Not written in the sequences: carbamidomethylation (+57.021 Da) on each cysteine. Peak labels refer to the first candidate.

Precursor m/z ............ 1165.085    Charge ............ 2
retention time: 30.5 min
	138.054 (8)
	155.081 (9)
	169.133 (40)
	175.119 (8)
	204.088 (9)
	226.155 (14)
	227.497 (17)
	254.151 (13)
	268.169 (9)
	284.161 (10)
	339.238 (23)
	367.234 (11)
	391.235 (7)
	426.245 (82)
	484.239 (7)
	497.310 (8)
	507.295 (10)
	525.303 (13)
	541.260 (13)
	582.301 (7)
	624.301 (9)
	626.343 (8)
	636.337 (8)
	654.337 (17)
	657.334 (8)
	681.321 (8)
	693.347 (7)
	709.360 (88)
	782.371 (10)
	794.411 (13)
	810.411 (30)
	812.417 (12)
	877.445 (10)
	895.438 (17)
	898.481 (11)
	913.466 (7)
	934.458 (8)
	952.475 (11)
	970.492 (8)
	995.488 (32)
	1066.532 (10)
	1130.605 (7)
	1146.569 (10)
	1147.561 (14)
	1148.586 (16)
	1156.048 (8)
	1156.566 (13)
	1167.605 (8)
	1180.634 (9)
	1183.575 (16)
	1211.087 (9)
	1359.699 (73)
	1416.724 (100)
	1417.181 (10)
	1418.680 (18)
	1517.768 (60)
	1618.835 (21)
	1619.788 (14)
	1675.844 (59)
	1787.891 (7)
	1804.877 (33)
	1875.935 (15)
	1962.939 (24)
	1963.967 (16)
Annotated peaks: {"155.081": "int. GP", "175.119": "y1", "254.151": "int. GPV", "268.169": "b3", "284.161": "int. PVS", "339.238": "a4", "367.234": "b4", "426.245": "y4", "484.239": "int. PVSAE", "497.310": "a6", "507.295": "b6-H2O", "525.303": "b6", "541.260": "int. PVSAEG", "582.301": "y12++", "636.337": "b7-H2O", "654.337": "b7", "693.347": "b8-H2O", "709.360": "y7", "794.411": "b9-H2O", "810.411": "y8", "812.417": "b9", "895.438": "b10-H2O", "913.466": "b10", "952.475": "b11-H2O", "970.492": "b11", "995.488": "y10", "1066.532": "y11", "1146.569": "y12-NH3", "1148.586": "b13-H2O", "1156.566": "p-NH3++", "1359.699": "y14", "1416.724": "y15", "1517.768": "y16", "1618.835": "y17", "1675.844": "y18", "1804.877": "y19", "1875.935": "y20", "1962.939": "y21"}
Proposed peptide: LGPVSAEGTTGPVPAGQTPGEPGPR
Probability: 99%
PTMs: none | Calculated monoisotopic mass: 2328.1710 Da | Matched intensity: 75% | Cleavages seen: 16 of 24 | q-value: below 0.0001 | Order not shown by the fragments: L1-P3, P12-V13, G16-Q17, P19-E21, P22-P24

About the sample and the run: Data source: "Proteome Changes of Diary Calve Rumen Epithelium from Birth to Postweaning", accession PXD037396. Organism: Bos taurus. Rumen epithelium ground in liquid nitrogen, lysed in urea buffer, reduced, alkylated, acetone precipitated, trypsin digested and C18 desalted. Label-free nanoLC-MS/MS on a C18 column with a Q Exactive HF, data-dependent top-40 HCD. Recorded for this sample: strain: Holstein; material: rumen epithelium. Digest: trypsin. Instrument = Q Exactive HF; fragmentation = HCD.